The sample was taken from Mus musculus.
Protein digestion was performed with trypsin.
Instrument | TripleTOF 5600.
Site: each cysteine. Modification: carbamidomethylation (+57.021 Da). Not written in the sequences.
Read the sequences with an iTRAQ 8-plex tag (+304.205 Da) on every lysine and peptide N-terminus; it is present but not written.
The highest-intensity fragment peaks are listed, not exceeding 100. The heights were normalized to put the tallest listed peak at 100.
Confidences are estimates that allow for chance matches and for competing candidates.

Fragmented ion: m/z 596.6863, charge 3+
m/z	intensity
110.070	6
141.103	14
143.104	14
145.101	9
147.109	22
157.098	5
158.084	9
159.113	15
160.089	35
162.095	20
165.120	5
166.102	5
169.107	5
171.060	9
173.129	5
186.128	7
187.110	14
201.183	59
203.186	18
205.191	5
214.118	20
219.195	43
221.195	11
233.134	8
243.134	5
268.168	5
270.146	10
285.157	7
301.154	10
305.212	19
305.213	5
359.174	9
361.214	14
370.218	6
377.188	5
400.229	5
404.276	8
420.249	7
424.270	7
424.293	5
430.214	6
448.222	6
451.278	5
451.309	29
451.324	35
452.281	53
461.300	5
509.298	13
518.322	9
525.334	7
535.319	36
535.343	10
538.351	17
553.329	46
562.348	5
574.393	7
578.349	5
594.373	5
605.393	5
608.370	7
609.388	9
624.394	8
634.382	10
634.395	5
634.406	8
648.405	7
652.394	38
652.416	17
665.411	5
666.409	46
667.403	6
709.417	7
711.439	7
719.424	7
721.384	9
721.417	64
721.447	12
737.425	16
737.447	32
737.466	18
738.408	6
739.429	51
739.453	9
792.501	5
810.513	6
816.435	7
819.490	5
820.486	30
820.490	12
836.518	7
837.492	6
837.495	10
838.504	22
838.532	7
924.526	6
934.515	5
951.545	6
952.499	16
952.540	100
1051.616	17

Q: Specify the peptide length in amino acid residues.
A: 12 residues long.

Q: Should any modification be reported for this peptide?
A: Modifications to report: none.

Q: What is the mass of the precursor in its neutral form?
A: Computed: 1787.037 Da. Method: (m/z − 1.00728) × 3.

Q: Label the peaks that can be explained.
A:
451.324  y1
538.351  y2
666.409  y4
737.447  y5
836.518  y6
452.281  b1
553.329  b2
652.394  b3
739.429  b4
838.504  b5
952.540  b6
1051.616  b7
578.349  y3-NH3
648.405  y4-H2O
819.490  y6-NH3
535.319  b2-H2O
634.382  b3-H2O
721.417  b4-H2O
820.486  b5-H2O
525.334  a2
711.439  a4
159.113  internal VS-CO
187.110  internal VS
214.118  internal VN
285.157  internal NVA
305.213  intact tag

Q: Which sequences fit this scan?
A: FTVSVNVAAGSK
Chance of being right: 0.99
Next best: none